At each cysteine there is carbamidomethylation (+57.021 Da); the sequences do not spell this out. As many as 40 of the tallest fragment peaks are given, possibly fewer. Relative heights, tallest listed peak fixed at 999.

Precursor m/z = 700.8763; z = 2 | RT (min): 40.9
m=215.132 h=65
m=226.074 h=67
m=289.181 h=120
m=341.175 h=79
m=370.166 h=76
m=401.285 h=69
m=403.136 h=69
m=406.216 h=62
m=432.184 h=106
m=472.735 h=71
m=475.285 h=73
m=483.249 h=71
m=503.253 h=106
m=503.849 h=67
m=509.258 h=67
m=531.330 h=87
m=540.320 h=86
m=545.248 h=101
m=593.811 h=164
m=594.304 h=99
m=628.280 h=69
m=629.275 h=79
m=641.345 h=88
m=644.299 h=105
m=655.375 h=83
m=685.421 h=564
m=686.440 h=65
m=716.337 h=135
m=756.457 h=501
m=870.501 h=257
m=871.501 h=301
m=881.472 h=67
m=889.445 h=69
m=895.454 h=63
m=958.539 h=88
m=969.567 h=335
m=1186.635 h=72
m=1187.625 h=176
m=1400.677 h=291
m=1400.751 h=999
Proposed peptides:
1. TLGCVNAPSLIQK (prob. 90%)
Mods: only the fixed ones | Molecular formula: C60H105N17O19S | Cleavages seen: 5 of 12 | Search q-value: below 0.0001
Ions assigned:
m=215.132 h=65 "?"
m=226.074 h=67 "?"
m=289.181 h=120 "?"
m=341.175 h=79 "?"
m=370.166 h=76 "?"
m=401.285 h=69 "?"
m=403.136 h=69 "?"
m=406.216 h=62 "?"
m=432.184 h=106 "b4"
m=472.735 h=71 "?"
m=475.285 h=73 "?"
m=483.249 h=71 "?"
m=503.253 h=106 "?"
m=503.849 h=67 "?"
m=509.258 h=67 "?"
m=531.330 h=87 "?"
m=540.320 h=86 "?"
m=545.248 h=101 "?"
m=593.811 h=164 "y11²⁺"
m=594.304 h=99 "?"
m=628.280 h=69 "b6-NH3"
m=629.275 h=79 "?"
m=641.345 h=88 "y12-H2O²⁺"
m=644.299 h=105 "?"
m=655.375 h=83 "?"
m=685.421 h=564 "y6"
m=686.440 h=65 "?"
m=716.337 h=135 "b7"
m=756.457 h=501 "y7"
m=870.501 h=257 "y8"
m=871.501 h=301 "?"
m=881.472 h=67 "?"
m=889.445 h=69 "?"
m=895.454 h=63 "?"
m=958.539 h=88 "?"
m=969.567 h=335 "y9"
m=1186.635 h=72 "?"
m=1187.625 h=176 "?"
m=1400.677 h=291 "?"
m=1400.751 h=999 "precursor"

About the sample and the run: Digested with trypsin.